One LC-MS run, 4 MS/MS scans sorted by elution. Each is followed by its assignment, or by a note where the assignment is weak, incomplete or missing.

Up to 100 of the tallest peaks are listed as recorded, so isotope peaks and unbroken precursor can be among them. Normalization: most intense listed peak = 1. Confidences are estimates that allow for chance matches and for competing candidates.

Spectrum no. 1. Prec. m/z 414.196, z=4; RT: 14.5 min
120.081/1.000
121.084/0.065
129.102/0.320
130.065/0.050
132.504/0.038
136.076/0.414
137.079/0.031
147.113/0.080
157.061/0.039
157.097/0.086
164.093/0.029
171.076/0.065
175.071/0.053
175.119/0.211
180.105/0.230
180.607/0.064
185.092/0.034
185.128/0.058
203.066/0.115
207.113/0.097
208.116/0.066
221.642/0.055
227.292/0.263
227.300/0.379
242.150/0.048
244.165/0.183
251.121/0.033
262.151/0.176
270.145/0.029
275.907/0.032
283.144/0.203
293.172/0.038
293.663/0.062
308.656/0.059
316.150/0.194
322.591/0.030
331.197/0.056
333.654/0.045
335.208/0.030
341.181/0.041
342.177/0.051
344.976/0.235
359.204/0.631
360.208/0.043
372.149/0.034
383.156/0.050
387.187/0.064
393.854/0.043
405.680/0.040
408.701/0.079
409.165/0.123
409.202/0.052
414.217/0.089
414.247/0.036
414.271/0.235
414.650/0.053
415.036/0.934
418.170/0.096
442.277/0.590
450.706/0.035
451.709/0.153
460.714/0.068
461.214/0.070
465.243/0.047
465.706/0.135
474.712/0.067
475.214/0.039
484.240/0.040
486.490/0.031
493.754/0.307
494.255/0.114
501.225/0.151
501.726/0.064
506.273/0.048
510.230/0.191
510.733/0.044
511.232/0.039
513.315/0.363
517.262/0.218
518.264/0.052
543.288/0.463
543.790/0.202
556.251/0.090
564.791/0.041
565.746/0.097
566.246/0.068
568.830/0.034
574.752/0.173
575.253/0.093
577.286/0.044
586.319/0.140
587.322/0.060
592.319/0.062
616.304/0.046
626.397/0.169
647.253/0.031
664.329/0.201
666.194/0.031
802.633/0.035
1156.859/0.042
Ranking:
  ESSSHHP[Oxidation]GIAEFPSR (more likely than not, 75%)
  something else (less likely, 25%)
Matched peaks: immonium F = 120.08 | immonium F isotope = 121.08 | y(1) = 175.12 | y(3)++ = 180.11 | y(3)++ isotope = 180.61 | internal GIA = 242.15 | y(2) = 262.15 | y(3)-NH3 = 342.18 | y(3) = 359.20 | y(3) isotope = 360.21 | b(8)-H2O++ = 409.17 | b(8)++ = 418.17 | b(9)-H2O++ = 465.71 | b(9)++ = 474.71 | b(9)++ isotope = 475.21 | internal P[Oxidation]GIAE = 484.24 | b(10)-H2O++ = 501.23 | b(10)-H2O++ isotope = 501.73 | y(4) = 506.27 | b(10)++ = 510.23 | b(10)++ isotope = 510.73 | b(10)++ 2nd isotope = 511.23 | b(11)-H2O++ = 565.75 | b(11)-H2O++ isotope = 566.25 | b(11)++ = 574.75 | b(11)++ isotope = 575.25 | b(6)-H2O = 647.25

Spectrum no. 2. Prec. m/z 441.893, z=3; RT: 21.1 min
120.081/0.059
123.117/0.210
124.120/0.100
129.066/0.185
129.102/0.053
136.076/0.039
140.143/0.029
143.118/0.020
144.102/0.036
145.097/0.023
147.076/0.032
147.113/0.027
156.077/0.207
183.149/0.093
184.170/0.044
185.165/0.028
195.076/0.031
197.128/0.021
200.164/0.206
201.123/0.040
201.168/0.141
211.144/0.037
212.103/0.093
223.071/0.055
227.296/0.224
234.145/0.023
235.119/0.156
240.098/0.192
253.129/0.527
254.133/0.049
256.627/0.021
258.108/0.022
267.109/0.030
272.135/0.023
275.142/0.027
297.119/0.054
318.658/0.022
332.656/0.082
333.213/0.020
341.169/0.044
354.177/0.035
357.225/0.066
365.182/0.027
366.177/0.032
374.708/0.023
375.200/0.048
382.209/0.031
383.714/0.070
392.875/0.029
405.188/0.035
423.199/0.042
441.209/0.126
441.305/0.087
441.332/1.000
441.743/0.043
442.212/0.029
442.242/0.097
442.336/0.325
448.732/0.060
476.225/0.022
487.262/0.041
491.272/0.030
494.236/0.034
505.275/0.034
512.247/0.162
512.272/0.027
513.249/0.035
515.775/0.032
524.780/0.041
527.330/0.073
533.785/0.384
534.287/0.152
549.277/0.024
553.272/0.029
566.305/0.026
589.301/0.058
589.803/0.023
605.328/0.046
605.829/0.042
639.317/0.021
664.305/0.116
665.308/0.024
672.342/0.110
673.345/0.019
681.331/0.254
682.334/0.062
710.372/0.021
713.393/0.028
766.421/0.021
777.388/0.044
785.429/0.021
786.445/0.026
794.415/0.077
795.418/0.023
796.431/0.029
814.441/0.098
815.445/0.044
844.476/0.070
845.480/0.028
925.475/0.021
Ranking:
  EQGLRDIASTPH (almost certain, 99%)
Matched peaks: y(1) = 156.08 | y(4)-H2O++ = 212.10 | y(2)-H2O = 235.12 | b(2)-H2O = 240.10 | y(2) = 253.13 | y(2) isotope = 254.13 | y(5)++ = 256.63 | b(2) = 258.11 | internal RD = 272.14 | b(3)-H2O = 297.12 | b(6)-H2O++ = 341.17 | y(3) = 354.18 | y(4)-H2O = 423.20 | internal GLRD = 442.24 | y(8)++ = 448.73 | y(5)-H2O = 494.24 | y(9)++ = 505.28 | y(5) = 512.25 | y(5) isotope = 513.25 | y(10)-H2O++ = 524.78 | y(10)++ = 533.79 | y(10)++ isotope = 534.29 | b(5)-H2O = 566.31 | y(11)-NH3++ = 589.30 | y(11)-NH3++ isotope = 589.80 | b(6)-H2O = 681.33 | b(6)-H2O isotope = 682.33 | b(7)-H2O = 794.42 | b(7)-H2O isotope = 795.42

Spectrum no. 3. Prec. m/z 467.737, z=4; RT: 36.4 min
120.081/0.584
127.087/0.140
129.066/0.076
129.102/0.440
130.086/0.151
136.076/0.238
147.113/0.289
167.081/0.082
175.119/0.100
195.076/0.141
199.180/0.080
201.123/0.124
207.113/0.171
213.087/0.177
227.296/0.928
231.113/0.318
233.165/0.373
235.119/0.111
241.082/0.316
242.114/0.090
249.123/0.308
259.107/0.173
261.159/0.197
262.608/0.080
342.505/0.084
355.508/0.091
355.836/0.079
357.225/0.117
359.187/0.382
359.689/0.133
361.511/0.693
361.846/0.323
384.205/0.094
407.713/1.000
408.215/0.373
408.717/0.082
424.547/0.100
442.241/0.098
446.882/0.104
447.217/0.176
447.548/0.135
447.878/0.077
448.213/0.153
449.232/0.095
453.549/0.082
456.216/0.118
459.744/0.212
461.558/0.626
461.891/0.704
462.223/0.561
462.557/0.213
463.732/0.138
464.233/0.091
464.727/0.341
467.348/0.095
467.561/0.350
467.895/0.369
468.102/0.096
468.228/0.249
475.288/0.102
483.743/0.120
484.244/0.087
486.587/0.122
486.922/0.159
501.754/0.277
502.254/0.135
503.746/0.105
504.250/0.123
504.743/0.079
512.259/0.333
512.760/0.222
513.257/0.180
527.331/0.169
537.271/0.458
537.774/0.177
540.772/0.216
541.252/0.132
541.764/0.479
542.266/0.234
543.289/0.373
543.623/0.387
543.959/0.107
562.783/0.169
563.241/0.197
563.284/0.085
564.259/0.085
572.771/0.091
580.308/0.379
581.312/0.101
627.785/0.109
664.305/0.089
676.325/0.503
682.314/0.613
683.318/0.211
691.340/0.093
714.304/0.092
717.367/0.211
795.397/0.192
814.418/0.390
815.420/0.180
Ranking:
  EQ[Ammonia-loss]GLRDIASTPHELYR (more likely than not, 70%)
  something else (less likely, 30%)
Matched peaks: immonium Y = 136.08 | y(1) = 175.12 | a(2) = 213.09 | b(2) = 241.08 | y(5)++ = 359.19 | y(5)++ isotope = 359.69 | y(6)++ = 407.71 | y(6)++ isotope = 408.22 | y(6)++ 2nd isotope = 408.72 | internal GLRD = 442.24 | y(7)-H2O++ = 449.23 | y(12)+++ = 486.59 | y(12)+++ isotope = 486.92 | y(8)++ = 501.75 | y(8)++ isotope = 502.25 | y(9)++ = 537.27 | y(9)++ isotope = 537.77 | y(14)+++ = 543.29 | y(14)+++ isotope = 543.62 | y(14)+++ 2nd isotope = 543.96 | y(4) = 580.31 | y(4) isotope = 581.31 | b(6)-H2O = 664.31 | b(6) = 682.31 | b(6) isotope = 683.32 | y(5) = 717.37 | b(7) = 795.40 | y(6) = 814.42 | y(6) isotope = 815.42

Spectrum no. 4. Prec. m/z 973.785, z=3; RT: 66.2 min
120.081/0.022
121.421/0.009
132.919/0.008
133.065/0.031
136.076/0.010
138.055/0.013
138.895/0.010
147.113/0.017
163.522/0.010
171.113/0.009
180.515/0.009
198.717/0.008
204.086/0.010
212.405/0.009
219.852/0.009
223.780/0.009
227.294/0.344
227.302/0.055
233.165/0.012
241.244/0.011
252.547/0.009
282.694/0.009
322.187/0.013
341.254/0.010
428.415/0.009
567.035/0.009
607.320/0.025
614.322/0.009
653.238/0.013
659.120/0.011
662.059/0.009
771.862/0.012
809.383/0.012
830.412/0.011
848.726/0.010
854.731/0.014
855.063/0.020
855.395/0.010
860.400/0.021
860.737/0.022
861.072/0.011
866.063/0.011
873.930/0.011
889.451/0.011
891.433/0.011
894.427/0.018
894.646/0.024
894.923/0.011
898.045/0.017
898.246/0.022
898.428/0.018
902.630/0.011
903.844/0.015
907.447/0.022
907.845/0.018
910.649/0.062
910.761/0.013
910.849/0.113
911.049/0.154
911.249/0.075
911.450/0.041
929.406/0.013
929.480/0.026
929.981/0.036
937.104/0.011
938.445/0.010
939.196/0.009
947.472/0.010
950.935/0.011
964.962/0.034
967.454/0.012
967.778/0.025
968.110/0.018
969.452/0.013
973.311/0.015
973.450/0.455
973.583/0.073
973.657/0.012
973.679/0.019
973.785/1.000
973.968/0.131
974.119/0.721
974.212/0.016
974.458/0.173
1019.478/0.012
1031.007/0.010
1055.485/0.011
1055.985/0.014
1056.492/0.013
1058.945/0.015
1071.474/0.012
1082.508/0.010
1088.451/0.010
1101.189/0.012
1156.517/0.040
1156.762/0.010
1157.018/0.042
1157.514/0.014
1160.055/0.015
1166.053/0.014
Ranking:
  FLDRYFYNQEESVRFDSDVGEFR with an M+1 precursor (about even, 60%)
  something else (about even, 40%)
Matched peaks: immonium F = 120.08 | immonium Y = 136.08 | a(2) = 233.17 | y(2) = 322.19 | y(5) = 607.32 | y(13)++ = 771.86 | y(7) = 809.38 | precursor-H2O+++ = 967.45 | precursor-NH3+++ = 967.78 | precursor-NH3+++ isotope = 968.11 | precursor+++ = 973.45 | b(16)++ = 1055.49 | b(16)++ isotope = 1055.99 | b(16)++ 2nd isotope = 1056.49 | y(9) = 1071.47 | b(18)++ = 1156.52 | b(18)++ isotope = 1157.02 | b(18)++ 2nd isotope = 1157.51

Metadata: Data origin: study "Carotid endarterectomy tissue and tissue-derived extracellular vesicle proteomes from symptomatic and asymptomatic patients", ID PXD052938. This one is from Homo sapiens. Carotid endarterectomy specimens from symptomatic and asymptomatic patients were dissected into the maximally diseased plaque zone and adjacent marginal zones. Extracellular vesicles were isolated from each region and profiled by label-free proteomics alongside a subset of intact tissues. The aim is to see how the plaque vesicle proteome differs by symptom status and tissue region. Tissue was pulverised and extracted in RIPA buffer. EVs were isolated by collagenase digestion, size exclusion chromatography and density gradient ultracentrifugation. Digestion used the PreOmics iST kit (Lys-C/trypsin). Label-free LC-MS/MS was run on an Orbitrap Exploris 480. Enzymatic digestion was performed using trypsin. MS/MS on Orbitrap Exploris 480, fragmentation by HCD.